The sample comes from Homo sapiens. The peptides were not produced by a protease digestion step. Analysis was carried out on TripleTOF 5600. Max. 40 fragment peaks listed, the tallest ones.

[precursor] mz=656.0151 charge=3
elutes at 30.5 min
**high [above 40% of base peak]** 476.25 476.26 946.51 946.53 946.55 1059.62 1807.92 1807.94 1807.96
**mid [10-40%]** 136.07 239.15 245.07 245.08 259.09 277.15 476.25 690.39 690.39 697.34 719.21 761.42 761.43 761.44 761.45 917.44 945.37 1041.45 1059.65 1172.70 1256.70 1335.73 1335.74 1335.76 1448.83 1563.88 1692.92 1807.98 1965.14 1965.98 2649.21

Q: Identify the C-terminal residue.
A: The residue is arginine (R).

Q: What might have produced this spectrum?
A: GTDEDIYLLGKATLPGFR
Reliability: 99%

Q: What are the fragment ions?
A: 136.07 (imm(Y)) | 476.26 (y4) | 690.39 (y6) | 761.43 (y7) | 946.55 (y9) | 1059.62 (y10) | 1172.70 (y11) | 1335.76 (y12) | 1448.83 (y13) | 1563.88 (y14) | 1692.92 (y15) | 1807.96 (y16)

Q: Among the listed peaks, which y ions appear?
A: y4, y6, y7, y9, y10, y11, y12, y13, y14, y15 and y16.

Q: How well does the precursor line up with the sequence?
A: Theory gives m/z 656.0142; the error is then +1.4 ppm.

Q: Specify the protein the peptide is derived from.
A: Beta-galactoside alpha-2,6-sialyltransferase 1 (ST6GAL1, P15907), residues 385 to 402.

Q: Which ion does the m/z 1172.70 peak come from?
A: m/z 1172.70 is y11: the last 11 residues (LLGKATLPGFR), charge 1+.